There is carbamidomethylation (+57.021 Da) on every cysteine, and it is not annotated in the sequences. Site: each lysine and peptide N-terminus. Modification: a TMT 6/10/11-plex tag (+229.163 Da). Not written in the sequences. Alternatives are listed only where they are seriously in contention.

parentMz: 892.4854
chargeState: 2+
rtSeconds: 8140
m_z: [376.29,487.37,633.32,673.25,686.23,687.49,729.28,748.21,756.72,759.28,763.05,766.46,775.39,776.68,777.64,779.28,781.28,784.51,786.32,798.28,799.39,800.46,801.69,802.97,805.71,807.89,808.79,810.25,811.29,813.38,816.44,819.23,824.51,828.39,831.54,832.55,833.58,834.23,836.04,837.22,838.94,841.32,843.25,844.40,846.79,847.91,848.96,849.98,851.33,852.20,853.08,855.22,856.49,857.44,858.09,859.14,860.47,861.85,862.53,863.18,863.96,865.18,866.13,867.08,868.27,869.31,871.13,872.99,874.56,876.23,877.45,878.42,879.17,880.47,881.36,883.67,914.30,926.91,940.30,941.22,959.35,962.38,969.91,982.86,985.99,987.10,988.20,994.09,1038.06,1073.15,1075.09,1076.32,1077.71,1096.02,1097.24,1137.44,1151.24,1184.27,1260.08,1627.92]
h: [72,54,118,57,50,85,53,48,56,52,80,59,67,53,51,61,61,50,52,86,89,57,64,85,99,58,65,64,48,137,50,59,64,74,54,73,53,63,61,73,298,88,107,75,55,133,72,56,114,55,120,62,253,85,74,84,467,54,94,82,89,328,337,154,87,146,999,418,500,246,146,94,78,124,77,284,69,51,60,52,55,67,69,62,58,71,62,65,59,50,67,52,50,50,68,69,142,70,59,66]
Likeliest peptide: GSLLSWYDQEK [0.90]
Calculated mass: 1782.9558 Da; Error: +0.3 ppm; Intensity explained: 5%; Backbone bonds with an ion: 3 of 10; From protein: Adenine DNA glycosylase (MUTYH, Q9UIF7); Location: 95-105; Organism: Homo sapiens
Matched peaks: {"376.29": "y1", "633.32": "y3", "687.49": "b5", "883.67": "precursor-H2O(2+)"}

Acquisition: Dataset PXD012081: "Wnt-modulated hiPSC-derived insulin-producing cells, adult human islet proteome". This sample is of Homo sapiens origin. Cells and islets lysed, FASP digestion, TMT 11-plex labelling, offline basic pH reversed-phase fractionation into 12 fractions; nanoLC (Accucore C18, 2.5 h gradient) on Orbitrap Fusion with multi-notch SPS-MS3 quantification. Recorded for this sample: run type: fraction series; material: hiPSC-derived pancreatic endocrine cells and adult pancreatic islets (mixed in TMT pool); extract: basic pH reversed-phase peptide fraction. Proteolysis: trypsin. Spectra were acquired by CID fragmentation; the instrument was Orbitrap Fusion. Fragment masses are of low resolution, good to about 0.5 m/z.